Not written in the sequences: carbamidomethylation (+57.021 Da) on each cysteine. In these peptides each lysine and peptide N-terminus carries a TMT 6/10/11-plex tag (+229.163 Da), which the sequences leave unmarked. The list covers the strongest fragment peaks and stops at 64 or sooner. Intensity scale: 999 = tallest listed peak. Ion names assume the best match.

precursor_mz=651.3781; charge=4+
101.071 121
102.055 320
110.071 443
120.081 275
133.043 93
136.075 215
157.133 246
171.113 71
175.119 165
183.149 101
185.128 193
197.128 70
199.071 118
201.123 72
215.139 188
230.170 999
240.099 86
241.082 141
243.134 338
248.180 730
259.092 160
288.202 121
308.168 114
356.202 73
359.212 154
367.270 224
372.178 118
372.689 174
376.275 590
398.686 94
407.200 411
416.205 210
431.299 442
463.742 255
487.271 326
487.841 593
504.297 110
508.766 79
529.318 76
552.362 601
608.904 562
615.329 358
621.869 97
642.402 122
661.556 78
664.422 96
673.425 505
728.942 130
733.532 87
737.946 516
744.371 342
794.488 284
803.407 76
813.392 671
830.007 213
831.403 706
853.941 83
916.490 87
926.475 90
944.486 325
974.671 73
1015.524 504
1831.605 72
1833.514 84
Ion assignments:
y1	376.275
y2	733.532
y2++	367.270
y3++	431.299
y4	974.671
y4++	487.841
y5++	552.362
y6++	608.904
y7++	673.425
y8++	737.946
y9++	794.488
y10++	830.007
b1	359.212
b2	487.271
b3	615.329
b4	744.371
b5	831.403
b6	944.486
b7	1015.524
y7-H2O++	664.422
y8-H2O++	728.942
b5-H2O	813.392
b6-H2O	926.475
a5	803.407
a6	916.490
int. LA-CO	157.133
int. LA	185.128
int. SL	201.123
int. LE-CO	215.139
int. EE-H2O	241.082
int. LE	243.134
int. EE	259.092
int. LEE	372.178
immonium Q	101.071
immonium E	102.055
whole tag	230.170
Rank 1: EQQESLALEELELQKK
Estimated confidence: very high, 99%
Modifications: only the fixed ones
Calculated monoisotopic mass: 2601.4834 Da
Mass error: -0.0 ppm
Matched intensity: 71%
Bond coverage: 15 of 15
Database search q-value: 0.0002
Taxon: Mus musculus
Measured neutral mass: 2601.483 Da
Order taken from the database: none

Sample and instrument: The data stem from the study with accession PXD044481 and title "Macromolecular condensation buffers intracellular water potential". Material from Mus musculus was analysed. Primary mouse lung fibroblasts were adapted for two weeks to different temperatures and medium osmolarities to study proteome and phosphoproteome adaptation to changes in water potential. Ten samples (five conditions in duplicate) were TMT-labelled, pooled and fractionated. The sample: material: primary lung fibroblasts; tmt channels: control, hypoosmotic, hyperosmotic, low temperature, high temperature (duplicates) mixed in one run. Protease for the digest: trypsin. Acquisition details: instrument Q Exactive, fragmentation HCD.